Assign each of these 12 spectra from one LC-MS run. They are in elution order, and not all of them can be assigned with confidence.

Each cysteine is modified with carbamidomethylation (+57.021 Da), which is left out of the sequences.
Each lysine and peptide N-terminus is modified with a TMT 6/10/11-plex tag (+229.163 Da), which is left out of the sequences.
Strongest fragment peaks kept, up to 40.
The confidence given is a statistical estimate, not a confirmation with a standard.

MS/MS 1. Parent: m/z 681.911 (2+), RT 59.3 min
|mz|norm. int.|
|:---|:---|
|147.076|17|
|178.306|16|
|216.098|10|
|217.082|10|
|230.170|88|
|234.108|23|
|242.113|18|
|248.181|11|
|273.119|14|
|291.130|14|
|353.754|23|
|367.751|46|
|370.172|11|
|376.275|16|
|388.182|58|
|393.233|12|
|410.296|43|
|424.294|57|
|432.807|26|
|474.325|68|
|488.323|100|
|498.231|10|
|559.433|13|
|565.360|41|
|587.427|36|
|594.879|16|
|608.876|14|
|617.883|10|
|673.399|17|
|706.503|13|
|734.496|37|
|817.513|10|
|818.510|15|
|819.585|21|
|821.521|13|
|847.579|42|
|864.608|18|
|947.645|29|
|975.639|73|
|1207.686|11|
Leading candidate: KFLQPGSQ
Confidence: 0.99
Modifications: only the fixed ones | Chemical formula: C57[13C]8H105N13[15N]2O16 | Order taken from the database: none
Assignments: {"y1": 147.076, "y2": 234.108, "y3": 291.130, "y4": 388.182, "b1": 587.427, "b2": 734.496, "b3": 847.579, "b4": 975.639, "b4 2+": 488.323, "b6 2+": 565.360, "b7 2+": 608.876, "y2-H2O": 216.098, "y2-NH3": 217.082, "y3-H2O": 273.119, "y4-H2O": 370.172, "y5-H2O": 498.231, "a1": 559.433, "a2": 706.503, "a3": 819.585, "a4": 947.645, "precursor-NH3 2+": 673.399, "int(PGS)": 242.113, "tag ion": 230.170}

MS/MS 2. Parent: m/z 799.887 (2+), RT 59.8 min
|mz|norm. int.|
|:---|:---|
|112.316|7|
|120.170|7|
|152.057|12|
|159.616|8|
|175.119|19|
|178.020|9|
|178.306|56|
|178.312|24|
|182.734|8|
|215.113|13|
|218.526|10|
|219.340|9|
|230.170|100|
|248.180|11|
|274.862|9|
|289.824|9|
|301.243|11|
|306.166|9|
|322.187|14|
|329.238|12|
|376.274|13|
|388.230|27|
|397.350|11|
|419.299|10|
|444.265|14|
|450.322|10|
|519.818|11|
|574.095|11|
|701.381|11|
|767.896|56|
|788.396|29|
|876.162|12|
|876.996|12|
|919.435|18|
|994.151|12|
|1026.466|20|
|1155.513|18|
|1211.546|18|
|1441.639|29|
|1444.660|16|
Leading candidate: VDETNMYEGVGR
Confidence: 0.99
Modifications: only the fixed ones | Chemical formula: C64[13C]4H108N17[15N]O24S | Protein's organism: Mus musculus | Order taken from the database: T4-N5, Y7-E8, G9-G11
Assignments: {"y1": 175.119, "y4": 388.230, "y9": 1026.466, "y10": 1155.513, "b1": 329.238, "b2": 444.265, "b5": 788.396, "b6": 919.435, "b8": 1211.546, "y2-NH3": 215.113, "a1": 301.243, "tag ion": 230.170}

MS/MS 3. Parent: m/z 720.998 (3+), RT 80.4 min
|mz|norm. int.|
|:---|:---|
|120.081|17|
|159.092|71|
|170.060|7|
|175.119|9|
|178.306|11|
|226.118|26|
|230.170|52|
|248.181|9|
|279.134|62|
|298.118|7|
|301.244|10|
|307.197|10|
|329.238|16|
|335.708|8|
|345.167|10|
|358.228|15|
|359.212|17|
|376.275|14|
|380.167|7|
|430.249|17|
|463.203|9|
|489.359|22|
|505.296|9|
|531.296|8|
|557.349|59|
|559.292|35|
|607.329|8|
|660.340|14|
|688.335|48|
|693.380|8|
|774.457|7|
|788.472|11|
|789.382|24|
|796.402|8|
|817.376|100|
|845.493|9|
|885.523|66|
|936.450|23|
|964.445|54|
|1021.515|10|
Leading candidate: EAEEEFWQNQHPQPY
Confidence: 0.99
Modifications: only the fixed ones | Chemical formula: C95[13C]4H134N23[15N]O31 | Protein's organism: Mus musculus | Order taken from the database: W7-Q13, P14-Y15
Assignments: {"y2": 279.134, "b1": 359.212, "b2": 430.249, "b3": 559.292, "b4": 688.335, "b5": 817.376, "b6": 964.445, "a3": 531.296, "a4": 660.340, "a5": 789.382, "a6": 936.450, "int(PQ)": 226.118, "int(NQH)": 380.167, "imm(F)": 120.081, "imm(W)": 159.092, "tag ion": 230.170}

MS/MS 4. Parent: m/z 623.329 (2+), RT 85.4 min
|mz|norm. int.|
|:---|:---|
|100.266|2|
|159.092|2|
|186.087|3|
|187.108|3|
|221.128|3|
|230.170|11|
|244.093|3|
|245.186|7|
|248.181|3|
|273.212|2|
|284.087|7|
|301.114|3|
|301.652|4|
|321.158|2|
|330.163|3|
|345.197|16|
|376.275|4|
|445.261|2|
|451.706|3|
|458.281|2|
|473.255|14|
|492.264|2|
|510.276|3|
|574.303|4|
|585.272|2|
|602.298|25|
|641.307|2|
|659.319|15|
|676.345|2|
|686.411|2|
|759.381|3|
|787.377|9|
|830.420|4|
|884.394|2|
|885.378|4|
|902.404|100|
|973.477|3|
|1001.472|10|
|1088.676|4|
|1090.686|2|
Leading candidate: DQEGQDVLL
Confidence: 0.99
Modifications: only the fixed ones | Chemical formula: C50[13C]4H89N12[15N]O20 | Protein's organism: Mus musculus | Order taken from the database: none
Assignments: {"y2": 245.186, "b1": 345.197, "b2": 473.255, "b3": 602.298, "b4": 659.319, "b5": 787.377, "b6": 902.404, "b7": 1001.472, "b3-NH3": 585.272, "b4-H2O": 641.307, "b6-H2O": 884.394, "b6-NH3": 885.378, "a2": 445.261, "a3": 574.303, "a5": 759.381, "a7": 973.477, "int(GQ)": 186.087, "int(QD)": 244.093, "int(GQD)": 301.114, "tag ion": 230.170}

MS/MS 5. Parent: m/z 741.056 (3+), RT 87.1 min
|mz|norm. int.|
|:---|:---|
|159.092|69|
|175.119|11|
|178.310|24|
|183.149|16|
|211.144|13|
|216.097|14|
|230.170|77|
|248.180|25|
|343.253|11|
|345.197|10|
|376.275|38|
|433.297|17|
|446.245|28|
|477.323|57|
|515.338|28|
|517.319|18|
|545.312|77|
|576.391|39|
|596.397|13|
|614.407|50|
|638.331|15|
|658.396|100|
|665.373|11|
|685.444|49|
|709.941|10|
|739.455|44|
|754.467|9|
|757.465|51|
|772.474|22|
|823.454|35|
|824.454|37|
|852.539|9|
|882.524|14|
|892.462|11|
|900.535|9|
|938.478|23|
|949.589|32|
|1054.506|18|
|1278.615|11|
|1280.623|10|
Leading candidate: DTVIVWPQDN[+0.9840]GLNHVQR
Confidence: 0.98
Modifications: deamidation on N10 | Chemical formula: C95[13C]4H154N27[15N]O30 | Protein's organism: Mus musculus | Order taken from the database: P7-D9, G11-Q16
Assignments: {"y1": 175.119, "y7": 823.454, "y8": 938.478, "y11": 1278.615, "b1": 345.197, "b2": 446.245, "b3": 545.312, "b4": 658.396, "b5": 757.465, "b5-H2O": 739.455, "a3": 517.319, "imm(W)": 159.092, "tag ion": 230.170, "y7 13C": 824.454}

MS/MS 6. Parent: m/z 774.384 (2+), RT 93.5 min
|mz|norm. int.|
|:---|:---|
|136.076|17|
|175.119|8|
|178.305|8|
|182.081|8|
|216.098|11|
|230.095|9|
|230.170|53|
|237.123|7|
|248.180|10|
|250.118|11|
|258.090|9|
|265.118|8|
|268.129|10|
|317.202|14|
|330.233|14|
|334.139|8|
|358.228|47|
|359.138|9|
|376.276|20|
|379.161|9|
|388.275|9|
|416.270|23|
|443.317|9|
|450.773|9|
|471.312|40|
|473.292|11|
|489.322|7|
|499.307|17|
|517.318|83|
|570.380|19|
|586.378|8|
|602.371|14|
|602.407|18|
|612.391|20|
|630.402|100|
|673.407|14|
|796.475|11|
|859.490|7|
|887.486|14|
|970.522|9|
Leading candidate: SVTLPCTYNTY
Confidence: 0.99
Modifications: only the fixed ones | Chemical formula: C66[13C]4H107N14[15N]O22S | Protein's organism: Mus musculus | Order taken from the database: P5-C6, T7-T10
Assignments: {"y1": 182.081, "b1": 317.202, "b2": 416.270, "b3": 517.318, "b4": 630.402, "b6": 887.486, "y2-H2O": 265.118, "y3-H2O": 379.161, "b3-H2O": 499.307, "b4-H2O": 612.391, "b7-H2O": 970.522, "a2": 388.275, "a3": 489.322, "a4": 602.407, "a6": 859.490, "int(NT)": 216.098, "int(PC-CO)": 230.095, "int(PC)": 258.090, "int(PCT)": 359.138, "imm(Y)": 136.076, "tag ion": 230.170}

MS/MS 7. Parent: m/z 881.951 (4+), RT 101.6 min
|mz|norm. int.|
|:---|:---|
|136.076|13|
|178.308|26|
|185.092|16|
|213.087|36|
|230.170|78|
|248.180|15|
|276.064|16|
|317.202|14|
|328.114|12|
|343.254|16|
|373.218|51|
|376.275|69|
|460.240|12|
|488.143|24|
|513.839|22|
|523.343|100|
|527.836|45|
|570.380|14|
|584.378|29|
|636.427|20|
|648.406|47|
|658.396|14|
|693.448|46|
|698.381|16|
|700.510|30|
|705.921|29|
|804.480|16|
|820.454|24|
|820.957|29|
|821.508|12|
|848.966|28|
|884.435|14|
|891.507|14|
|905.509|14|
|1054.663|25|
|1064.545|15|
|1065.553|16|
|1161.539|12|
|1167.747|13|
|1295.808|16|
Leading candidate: IKPEGAIQN[+0.9840]NDGLYDPDCDEQGLFK
Confidence: 0.85
Competing matches: IKPEGAIQNN[+0.9840]DGLYDPDCDEQGLFK (0.15)
These differ only in where the modification sits.
Modifications: deamidation on N9 | Chemical formula: C146[13C]12H245N34[15N]3O51S | Protein's organism: Mus musculus | Order taken from the database: P3-A6, N10-D11, Y14-E20
Assignments under the best match: {"y1": 376.275, "y2": 523.343, "y3": 636.427, "y4": 693.448, "y5": 821.508, "b1": 343.254, "b2": 700.510, "b6": 1054.663, "b6 2+": 527.836, "b7": 1167.747, "b7 2+": 584.378, "b8": 1295.808, "b8 2+": 648.406, "b9 2+": 705.921, "b11 2+": 820.454, "b12 2+": 848.966, "b13 2+": 905.509, "y5-NH3": 804.480, "int(DP-CO)": 185.092, "int(DP)": 213.087, "int(DC)": 276.064, "int(DPD)": 328.114, "int(DPDC)": 488.143, "imm(Y)": 136.076, "tag ion": 230.170, "b11 2+ 13C": 820.957}

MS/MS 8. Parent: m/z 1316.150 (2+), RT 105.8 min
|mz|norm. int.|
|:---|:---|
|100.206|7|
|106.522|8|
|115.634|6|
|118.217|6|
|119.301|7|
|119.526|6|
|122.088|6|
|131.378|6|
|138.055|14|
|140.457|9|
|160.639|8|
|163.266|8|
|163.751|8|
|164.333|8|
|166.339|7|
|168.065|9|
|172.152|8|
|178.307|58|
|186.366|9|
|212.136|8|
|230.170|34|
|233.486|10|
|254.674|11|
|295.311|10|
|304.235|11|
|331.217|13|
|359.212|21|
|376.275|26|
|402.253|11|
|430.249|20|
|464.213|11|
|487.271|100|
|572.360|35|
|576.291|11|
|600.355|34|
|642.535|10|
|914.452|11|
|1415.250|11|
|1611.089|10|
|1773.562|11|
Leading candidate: EAGIPYDAQVTDIDYMEDK
Confidence: 0.75
Competing matches: anything else (0.25)
Assignments: {"y1": 376.275, "y5": 914.452, "b1": 359.212, "b2": 430.249, "b3": 487.271, "b4": 600.355, "a1": 331.217, "a2": 402.253, "a4": 572.360, "tag ion": 230.170}

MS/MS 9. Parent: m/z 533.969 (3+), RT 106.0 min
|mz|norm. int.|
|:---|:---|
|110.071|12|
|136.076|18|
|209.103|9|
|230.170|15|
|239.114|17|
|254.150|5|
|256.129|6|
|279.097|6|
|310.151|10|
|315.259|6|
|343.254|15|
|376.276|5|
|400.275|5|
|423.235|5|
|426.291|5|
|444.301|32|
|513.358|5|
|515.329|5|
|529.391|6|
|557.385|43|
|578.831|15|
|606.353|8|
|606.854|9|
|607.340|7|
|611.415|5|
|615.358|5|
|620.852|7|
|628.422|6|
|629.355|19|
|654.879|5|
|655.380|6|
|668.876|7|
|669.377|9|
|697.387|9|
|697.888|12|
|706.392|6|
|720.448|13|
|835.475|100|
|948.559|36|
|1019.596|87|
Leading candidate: LTLYDIAHTPGVA
Confidence: 0.99
Modifications: only the fixed ones | Chemical formula: C71[13C]4H119N16[15N]O21 | Protein's organism: Mus musculus | Order taken from the database: P10-G11, V12-A13
Assignments: {"b1": 343.254, "b2": 444.301, "b3": 557.385, "b4": 720.448, "b5": 835.475, "b6": 948.559, "b7": 1019.596, "b8 2+": 578.831, "b9 2+": 629.355, "b11 2+": 706.392, "b2-H2O": 426.291, "b10-H2O 2+": 668.876, "b11-H2O 2+": 697.387, "a1": 315.259, "a3": 529.391, "int(AH)": 209.103, "int(HT)": 239.114, "int(PGV)": 254.150, "int(TPG)": 256.129, "int(YD)": 279.097, "int(AHT)": 310.151, "int(IAHT)": 423.235, "imm(H)": 110.071, "imm(Y)": 136.076, "tag ion": 230.170, "b10-H2O 2+ 13C": 669.377, "b11-H2O 2+ 13C": 697.888}

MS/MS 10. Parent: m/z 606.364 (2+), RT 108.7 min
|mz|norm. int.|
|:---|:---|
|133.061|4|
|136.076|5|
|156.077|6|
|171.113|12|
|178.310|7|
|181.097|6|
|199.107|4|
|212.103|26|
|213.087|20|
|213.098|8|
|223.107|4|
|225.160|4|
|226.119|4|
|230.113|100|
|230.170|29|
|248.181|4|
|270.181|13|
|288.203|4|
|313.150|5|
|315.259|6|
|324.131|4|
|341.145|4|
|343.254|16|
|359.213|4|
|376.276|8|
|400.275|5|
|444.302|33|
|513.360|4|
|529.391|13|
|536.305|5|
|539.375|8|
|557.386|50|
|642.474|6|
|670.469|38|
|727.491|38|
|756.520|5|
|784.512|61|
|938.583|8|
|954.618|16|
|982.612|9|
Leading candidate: LTLLGGPTPN
Confidence: 0.99
Modifications: only the fixed ones | Chemical formula: C52[13C]4H95N12[15N]O16 | Protein's organism: Mus musculus | Order taken from the database: P7-T8
Assignments: {"y1": 133.061, "y2": 230.113, "b1": 343.254, "b2": 444.302, "b3": 557.386, "b4": 670.469, "b5": 727.491, "b6": 784.512, "b8": 982.612, "y2-H2O": 212.103, "y2-NH3": 213.087, "y3-H2O": 313.150, "b3-H2O": 539.375, "a1": 315.259, "a3": 529.391, "a4": 642.474, "a6": 756.520, "a8": 954.618, "int(LG)": 171.113, "int(PT-H2O)": 181.097, "int(PT)": 199.107, "tag ion": 230.170}

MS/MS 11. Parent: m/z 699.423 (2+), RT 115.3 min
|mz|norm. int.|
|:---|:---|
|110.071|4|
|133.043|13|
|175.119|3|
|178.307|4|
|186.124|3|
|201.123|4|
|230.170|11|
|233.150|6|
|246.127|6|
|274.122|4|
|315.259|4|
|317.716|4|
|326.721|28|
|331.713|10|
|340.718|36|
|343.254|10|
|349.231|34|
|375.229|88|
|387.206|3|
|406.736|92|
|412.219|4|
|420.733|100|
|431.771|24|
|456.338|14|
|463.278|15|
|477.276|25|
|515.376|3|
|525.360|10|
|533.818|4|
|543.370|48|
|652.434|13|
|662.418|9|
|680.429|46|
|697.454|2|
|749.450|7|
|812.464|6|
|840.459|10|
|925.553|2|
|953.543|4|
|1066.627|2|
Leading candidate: LLSHCLLVTL
Confidence: 0.99
Modifications: only the fixed ones | Chemical formula: C61[13C]4H113N14[15N]O16S | Order taken from the database: T9-L10
Assignments: {"y2": 233.150, "b1": 343.254, "b2": 456.338, "b3": 543.370, "b4": 680.429, "b5": 840.459, "b5 2+": 420.733, "b6": 953.543, "b6 2+": 477.276, "b7": 1066.627, "b7 2+": 533.818, "b3-H2O": 525.360, "b4-H2O": 662.418, "a1": 315.259, "a3": 515.376, "a4": 652.434, "a5": 812.464, "a6": 925.553, "int(LS)": 201.123, "int(CL-CO)": 246.127, "int(CL)": 274.122, "int(CLL)": 387.206, "imm(H)": 110.071, "imm(C(cam))": 133.043, "tag ion": 230.170}

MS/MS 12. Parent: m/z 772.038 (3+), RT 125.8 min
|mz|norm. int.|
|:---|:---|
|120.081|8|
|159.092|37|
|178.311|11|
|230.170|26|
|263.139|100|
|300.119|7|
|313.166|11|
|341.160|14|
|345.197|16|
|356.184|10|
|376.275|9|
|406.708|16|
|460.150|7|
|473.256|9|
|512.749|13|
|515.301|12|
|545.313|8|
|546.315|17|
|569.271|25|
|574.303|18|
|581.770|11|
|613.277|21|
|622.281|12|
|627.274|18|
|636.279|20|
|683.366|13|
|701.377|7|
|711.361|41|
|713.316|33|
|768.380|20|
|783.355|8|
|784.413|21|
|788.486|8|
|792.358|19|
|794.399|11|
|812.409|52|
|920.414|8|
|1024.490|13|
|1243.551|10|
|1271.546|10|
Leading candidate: DQTHTPDSCPGWLDVLPF
Confidence: 0.99
Modifications: only the fixed ones | Chemical formula: C101[13C]4H153N24[15N]O32S | Protein's organism: Mus musculus | Order taken from the database: P6-D7, S8-C9, P10-G11, W12-D14, V15-L16, P17-F18
Assignments: {"y2": 263.139, "b1": 345.197, "b2": 473.256, "b3": 574.303, "b4": 711.361, "b4 2+": 356.184, "b5": 812.409, "b5 2+": 406.708, "b7": 1024.490, "b7 2+": 512.749, "b9": 1271.546, "b9 2+": 636.279, "b11 2+": 713.316, "b14 2+": 920.414, "b5-H2O": 794.399, "b9-H2O 2+": 627.274, "a4": 683.366, "a5": 784.413, "a9": 1243.551, "int(PDS)": 300.119, "int(PGW)": 341.160, "int(PDSC)": 460.150, "int(PGWLD)": 569.271, "imm(F)": 120.081, "imm(W)": 159.092, "tag ion": 230.170}

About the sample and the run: Sample species: Mus musculus. Sample conditions: material: jejunal tissue. Protease for the digest: trypsin. Data were collected with HCD fragmentation on Orbitrap Fusion Lumos.